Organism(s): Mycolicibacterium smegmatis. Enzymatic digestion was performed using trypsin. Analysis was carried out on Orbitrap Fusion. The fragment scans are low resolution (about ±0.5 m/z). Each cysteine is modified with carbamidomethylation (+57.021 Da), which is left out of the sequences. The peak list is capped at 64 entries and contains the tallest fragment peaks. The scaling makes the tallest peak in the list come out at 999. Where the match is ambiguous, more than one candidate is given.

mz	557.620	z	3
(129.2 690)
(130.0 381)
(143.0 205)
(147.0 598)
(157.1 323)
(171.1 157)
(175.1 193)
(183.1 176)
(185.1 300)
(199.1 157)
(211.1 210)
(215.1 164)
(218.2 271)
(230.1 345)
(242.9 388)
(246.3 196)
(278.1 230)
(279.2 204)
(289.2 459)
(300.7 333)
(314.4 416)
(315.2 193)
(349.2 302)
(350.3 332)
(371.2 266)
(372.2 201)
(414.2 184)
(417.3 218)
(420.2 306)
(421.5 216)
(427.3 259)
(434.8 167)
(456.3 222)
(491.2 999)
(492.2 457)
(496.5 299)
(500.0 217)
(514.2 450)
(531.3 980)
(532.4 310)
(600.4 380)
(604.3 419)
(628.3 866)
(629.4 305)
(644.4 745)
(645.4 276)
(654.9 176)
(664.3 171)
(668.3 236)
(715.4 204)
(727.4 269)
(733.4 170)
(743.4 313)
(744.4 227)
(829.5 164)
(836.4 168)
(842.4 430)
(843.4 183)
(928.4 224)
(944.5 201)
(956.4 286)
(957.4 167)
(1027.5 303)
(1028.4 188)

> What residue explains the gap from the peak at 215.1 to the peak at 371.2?
The separation is 156.1, consistent with arginine (R) at residue mass 156.1.

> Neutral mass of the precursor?
It is 1669.838 Da, since (m/z − 1.00728) × 3 gives that value.

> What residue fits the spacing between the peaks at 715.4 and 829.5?
The observed gap, 114.1, agrees with the residue mass of asparagine (N), 114.0.

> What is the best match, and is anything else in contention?
VDRQEVDNALNQAAK
How sure: 99%

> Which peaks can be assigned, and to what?
129.2 y1-H2O | 147.0 y1 | 215.1 b2 | 218.2 y2 | 289.2 y3 | 371.2 b3 | 417.3 y4 | 514.2 b9 2+ | 531.3 y5 | 532.4 y5 M+1 | 628.3 b5 | 629.4 b5 M+1 | 644.4 y6 | 645.4 y6 M+1 | 715.4 y7 | 727.4 b6 or b13 2+ | 829.5 y8 | 842.4 b7 | 843.4 b7 M+1 | 944.5 y9 | 956.4 b8 | 957.4 b8 M+1 | 1027.5 b9 | 1028.4 b9 M+1